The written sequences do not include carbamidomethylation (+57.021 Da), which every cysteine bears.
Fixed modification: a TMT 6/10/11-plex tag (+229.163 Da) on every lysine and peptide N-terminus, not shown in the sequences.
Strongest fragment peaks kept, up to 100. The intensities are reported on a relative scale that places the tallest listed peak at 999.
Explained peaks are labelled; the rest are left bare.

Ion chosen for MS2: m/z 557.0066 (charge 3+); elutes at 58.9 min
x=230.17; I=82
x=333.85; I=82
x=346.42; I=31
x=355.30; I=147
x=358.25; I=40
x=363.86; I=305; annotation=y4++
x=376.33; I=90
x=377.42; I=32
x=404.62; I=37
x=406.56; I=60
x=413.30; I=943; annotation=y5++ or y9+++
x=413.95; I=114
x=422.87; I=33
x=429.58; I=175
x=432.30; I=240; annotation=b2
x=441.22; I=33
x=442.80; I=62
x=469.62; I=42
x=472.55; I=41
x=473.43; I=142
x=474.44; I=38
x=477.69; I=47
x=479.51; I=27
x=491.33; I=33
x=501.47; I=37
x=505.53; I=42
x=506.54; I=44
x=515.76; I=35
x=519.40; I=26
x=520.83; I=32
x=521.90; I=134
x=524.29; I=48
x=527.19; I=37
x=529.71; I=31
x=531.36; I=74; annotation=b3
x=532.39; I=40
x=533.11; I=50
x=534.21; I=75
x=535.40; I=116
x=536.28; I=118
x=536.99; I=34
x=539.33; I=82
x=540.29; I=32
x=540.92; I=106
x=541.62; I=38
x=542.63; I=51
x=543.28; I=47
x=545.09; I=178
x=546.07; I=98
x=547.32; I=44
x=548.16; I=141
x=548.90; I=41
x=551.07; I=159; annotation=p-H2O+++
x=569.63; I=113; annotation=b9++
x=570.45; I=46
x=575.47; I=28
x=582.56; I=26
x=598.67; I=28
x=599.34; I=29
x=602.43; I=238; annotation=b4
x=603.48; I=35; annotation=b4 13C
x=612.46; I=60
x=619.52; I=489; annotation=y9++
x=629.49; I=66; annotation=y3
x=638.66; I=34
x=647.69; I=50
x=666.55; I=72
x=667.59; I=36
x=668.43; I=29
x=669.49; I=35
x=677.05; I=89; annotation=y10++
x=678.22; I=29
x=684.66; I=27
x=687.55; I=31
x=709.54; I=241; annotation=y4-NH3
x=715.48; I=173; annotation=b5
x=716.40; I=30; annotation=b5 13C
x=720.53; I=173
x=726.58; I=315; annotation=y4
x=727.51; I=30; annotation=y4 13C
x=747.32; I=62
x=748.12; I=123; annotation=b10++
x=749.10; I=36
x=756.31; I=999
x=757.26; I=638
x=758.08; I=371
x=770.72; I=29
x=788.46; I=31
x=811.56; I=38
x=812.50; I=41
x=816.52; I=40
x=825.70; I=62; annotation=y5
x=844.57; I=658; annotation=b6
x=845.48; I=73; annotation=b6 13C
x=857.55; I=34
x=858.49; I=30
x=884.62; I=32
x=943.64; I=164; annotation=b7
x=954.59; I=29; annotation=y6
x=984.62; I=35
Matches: {"SDVALEVPPKR": "high"}
Molecular formula: C69[13C]8H131N17[15N]2O21 | Monoisotopic mass: 1667.9976 Da | Mass error: +0.2 ppm | Bond coverage: 10 of 10 | Stretches of unproven order: none

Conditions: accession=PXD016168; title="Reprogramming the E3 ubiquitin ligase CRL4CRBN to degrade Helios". The origin of the sample is Homo sapiens. Experimental condition: run type: fraction series; strain: Jurkat; material: cells; health: T-cell acute lymphoblastic leukemia cell line; time: 4 hours; tmt channels: vehicle (DMSO) x3, ALV1 1 µM, ALV2 1 µM; fraction: 12. Peptides were generated by digestion with trypsin. Acquisition: CID on Orbitrap Fusion Lumos. Expect fragment mass errors of up to 0.5 m/z.